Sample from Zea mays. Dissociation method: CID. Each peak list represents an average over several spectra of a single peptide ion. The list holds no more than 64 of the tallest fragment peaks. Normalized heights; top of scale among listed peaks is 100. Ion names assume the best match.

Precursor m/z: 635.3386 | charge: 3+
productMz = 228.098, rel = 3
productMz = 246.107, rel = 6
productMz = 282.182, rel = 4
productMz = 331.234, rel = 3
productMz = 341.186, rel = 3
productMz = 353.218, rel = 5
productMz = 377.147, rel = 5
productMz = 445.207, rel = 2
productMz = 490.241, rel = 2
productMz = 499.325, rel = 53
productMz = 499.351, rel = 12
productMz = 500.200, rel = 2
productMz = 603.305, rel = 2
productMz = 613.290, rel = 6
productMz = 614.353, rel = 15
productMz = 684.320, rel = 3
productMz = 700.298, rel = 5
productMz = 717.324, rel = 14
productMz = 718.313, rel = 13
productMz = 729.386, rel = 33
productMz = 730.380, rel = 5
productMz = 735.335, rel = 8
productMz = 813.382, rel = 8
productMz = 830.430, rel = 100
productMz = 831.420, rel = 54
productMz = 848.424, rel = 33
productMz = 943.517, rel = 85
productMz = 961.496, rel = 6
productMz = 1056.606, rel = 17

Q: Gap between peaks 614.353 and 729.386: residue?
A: For a gap of 115.033, the match is aspartate (D), with residue mass 115.027.

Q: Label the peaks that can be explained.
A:
- 228.098: b3-H2O
- 246.107: b3
- 282.182: int PAL
- 331.234: y3
- 341.186: b4-H2O
- 353.218: int PALA
- 377.147: int FDN
- 499.325: y5
- 614.353: y6
- 717.324: b7-H2O
- 718.313: b7-NH3
- 729.386: y7
- 730.380: y7 13C
- 735.335: b7
- 813.382: y8-NH3
- 830.430: y8
- 831.420: b8-NH3
- 848.424: b8
- 943.517: y9
- 961.496: b9
- 1056.606: y10

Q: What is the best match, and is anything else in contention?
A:
* SGTLFDNIIITDDPALAK | confident

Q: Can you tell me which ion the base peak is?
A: m/z: 830.430 | Ion: y8 | Description: the last 8 residues (TDDPALAK), charge 1+